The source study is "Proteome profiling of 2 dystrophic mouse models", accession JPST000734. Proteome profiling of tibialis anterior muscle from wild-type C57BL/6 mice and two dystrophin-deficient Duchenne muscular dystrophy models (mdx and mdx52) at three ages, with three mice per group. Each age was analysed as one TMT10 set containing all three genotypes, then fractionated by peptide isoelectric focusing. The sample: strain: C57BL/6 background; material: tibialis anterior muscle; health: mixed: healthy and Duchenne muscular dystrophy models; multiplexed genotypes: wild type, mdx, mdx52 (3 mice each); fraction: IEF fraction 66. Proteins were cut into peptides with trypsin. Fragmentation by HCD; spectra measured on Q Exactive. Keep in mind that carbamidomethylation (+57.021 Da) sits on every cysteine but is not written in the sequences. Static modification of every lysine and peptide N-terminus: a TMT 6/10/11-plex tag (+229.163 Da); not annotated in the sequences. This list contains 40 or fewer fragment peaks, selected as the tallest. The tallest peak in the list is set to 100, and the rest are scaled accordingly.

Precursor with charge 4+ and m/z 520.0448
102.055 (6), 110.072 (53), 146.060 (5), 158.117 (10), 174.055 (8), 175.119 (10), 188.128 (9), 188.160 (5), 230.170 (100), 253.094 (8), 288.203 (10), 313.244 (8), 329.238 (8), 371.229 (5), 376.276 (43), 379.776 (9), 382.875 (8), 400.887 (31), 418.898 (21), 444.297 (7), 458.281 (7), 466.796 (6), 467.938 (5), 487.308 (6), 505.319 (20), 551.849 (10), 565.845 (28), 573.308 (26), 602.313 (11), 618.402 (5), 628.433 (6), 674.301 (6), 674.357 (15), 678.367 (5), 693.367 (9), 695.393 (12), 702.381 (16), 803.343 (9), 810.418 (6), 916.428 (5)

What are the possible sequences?
VEDTVKHDW[+3.9949]EK
Certainty: 90%
Other contenders: none

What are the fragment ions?
102.055 = immonium E, 110.072 = immonium H, 230.170 = whole tag, 329.238 = b1, 376.276 = y1, 458.281 = b2, 487.308 = y2-H2O, 505.319 = y2, 565.845 = b6++, 573.308 = b3, 674.357 = b4, 678.367 = y3-NH3, 695.393 = y3, 810.418 = y4